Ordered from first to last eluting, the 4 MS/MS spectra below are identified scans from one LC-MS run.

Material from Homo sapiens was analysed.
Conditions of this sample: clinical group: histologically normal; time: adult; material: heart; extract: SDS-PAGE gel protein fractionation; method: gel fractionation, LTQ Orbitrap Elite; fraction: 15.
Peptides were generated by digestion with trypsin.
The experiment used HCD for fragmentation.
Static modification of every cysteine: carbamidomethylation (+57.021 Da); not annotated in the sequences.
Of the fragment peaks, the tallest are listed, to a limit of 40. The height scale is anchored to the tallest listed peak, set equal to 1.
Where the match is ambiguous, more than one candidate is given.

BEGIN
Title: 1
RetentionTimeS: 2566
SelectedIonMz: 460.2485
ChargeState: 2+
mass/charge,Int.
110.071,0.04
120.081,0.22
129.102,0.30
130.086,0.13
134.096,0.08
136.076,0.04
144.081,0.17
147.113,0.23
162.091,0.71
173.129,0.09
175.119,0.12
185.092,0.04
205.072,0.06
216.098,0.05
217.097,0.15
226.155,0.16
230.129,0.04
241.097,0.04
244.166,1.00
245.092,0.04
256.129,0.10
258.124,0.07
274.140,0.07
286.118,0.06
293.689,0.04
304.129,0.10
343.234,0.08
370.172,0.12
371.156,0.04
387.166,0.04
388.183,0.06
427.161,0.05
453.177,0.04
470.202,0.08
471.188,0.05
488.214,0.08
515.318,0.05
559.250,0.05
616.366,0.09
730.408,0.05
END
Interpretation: [Acetyl]-FNTTAVPK (99%)
Chemical formula: C42H66N10O13; Cleavages seen: 6 of 7; Residues whose order the peaks leave open: T4-A5
Matched peaks: [(147.113, "y1"), (244.166, "y2"), (343.234, "y3"), (515.318, "y5"), (616.366, "y6"), (730.408, "y7"), (304.129, "b2"), (129.102, "y1-18"), (130.086, "y1-17"), (226.155, "y2-18"), (286.118, "b2-18"), (387.166, "b3-18"), (488.214, "b4-18"), (559.250, "b5-18"), (162.091, "a1"), (216.098, "int. NT"), (256.129, "int. TTA-18"), (274.140, "int. TTA"), (388.183, "int. NTTA"), (120.081, "imm F")]

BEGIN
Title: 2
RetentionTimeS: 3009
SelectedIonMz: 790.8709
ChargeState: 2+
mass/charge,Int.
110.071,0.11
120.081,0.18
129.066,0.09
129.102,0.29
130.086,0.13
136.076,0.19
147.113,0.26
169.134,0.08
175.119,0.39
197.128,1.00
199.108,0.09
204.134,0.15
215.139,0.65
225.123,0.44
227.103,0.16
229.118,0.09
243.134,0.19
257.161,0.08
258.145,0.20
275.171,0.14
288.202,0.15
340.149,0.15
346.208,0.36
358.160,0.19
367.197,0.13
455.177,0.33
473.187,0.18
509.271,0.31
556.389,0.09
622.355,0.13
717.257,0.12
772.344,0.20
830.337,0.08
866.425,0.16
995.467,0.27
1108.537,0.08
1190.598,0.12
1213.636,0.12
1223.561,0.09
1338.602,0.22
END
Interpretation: [Acetyl]-SIDDLEDELYAQK (99%)
Chemical formula: C68H105N15O28; Cleavages seen: 11 of 12; Residues whose order the peaks leave open: S1-I2
Matched peaks: [(147.113, "y1"), (275.171, "y2"), (346.208, "y3"), (509.271, "y4"), (622.355, "y5"), (866.425, "y7"), (995.467, "y8"), (1338.602, "y11"), (243.134, "b2"), (358.160, "b3"), (473.187, "b4"), (830.337, "b7"), (129.102, "y1-18"), (130.086, "y1-17"), (257.161, "y2-18"), (258.145, "y2-17"), (367.197, "y6-18(2+)"), (225.123, "b2-18"), (340.149, "b3-18"), (455.177, "b4-18"), (215.139, "a2"), (229.118, "int. ID"), (136.076, "imm Y")]

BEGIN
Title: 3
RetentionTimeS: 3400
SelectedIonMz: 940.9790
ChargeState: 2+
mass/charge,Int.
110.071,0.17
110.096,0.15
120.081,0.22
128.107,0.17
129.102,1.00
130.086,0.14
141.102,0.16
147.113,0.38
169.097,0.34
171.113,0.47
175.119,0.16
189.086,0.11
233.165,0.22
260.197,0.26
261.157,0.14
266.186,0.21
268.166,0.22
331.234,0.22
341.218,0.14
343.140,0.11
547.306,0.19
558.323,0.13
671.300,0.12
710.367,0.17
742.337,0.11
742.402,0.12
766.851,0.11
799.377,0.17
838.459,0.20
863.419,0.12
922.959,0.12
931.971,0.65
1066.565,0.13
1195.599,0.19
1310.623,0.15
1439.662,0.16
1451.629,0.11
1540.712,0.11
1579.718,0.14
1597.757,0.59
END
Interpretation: [Acetyl]-LKGTEDELDKYSEALK (99%)
Chemical formula: C82H133N19O31; Cleavages seen: 13 of 15; Residues whose order the peaks leave open: L8-D9, S12-E13
Matched peaks: [(147.113, "y1"), (260.197, "y2"), (331.234, "y3"), (547.306, "y5"), (710.367, "y6"), (838.459, "y7"), (1066.565, "y9"), (1195.599, "y10"), (1310.623, "y11"), (1439.662, "y12"), (1540.712, "y13"), (1597.757, "y14"), (799.377, "y14(2+)"), (863.419, "y15(2+)"), (341.218, "b3"), (129.102, "y1-18"), (130.086, "y1-17"), (1579.718, "y14-18"), (266.186, "b2-18"), (766.851, "b13-18(2+)"), (128.107, "a1"), (931.971, "p-18(2+)")]

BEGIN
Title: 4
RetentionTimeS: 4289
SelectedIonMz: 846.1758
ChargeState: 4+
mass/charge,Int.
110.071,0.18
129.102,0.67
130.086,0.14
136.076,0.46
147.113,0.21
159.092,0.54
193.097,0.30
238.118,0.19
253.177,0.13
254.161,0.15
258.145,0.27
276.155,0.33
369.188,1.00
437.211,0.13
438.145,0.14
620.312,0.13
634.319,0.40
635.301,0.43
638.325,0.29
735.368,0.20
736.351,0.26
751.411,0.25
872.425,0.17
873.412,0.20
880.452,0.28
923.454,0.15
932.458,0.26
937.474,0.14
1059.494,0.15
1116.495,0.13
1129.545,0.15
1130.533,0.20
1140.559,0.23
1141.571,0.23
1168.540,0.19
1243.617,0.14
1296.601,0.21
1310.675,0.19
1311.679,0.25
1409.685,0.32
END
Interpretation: RPDPATIEGCAQLKPNNYLLAWHTPFN[Deamidated]EK (95%)
Chemical formula: C152H229N41O45S; Cleavages seen: 17 of 28; Residues whose order the peaks leave open: R1-P2, P4-T6, C10-A11, K14-L19, P25-N27
Matched peaks: [(147.113, "y1"), (276.155, "y2"), (635.301, "y5"), (736.351, "y6"), (873.412, "y7"), (437.211, "y7(2+)"), (1059.494, "y8"), (1130.533, "y9"), (1243.617, "y10"), (254.161, "b2"), (369.188, "b3"), (638.325, "b6"), (751.411, "b7"), (880.452, "b8"), (937.474, "b9"), (1168.540, "b11"), (1296.601, "b12"), (1409.685, "b13"), (129.102, "y1-18"), (130.086, "y1-17"), (258.145, "y2-18"), (620.312, "b6-18"), (923.454, "b17-17(2+)"), (110.071, "imm H"), (136.076, "imm Y"), (159.092, "imm W")]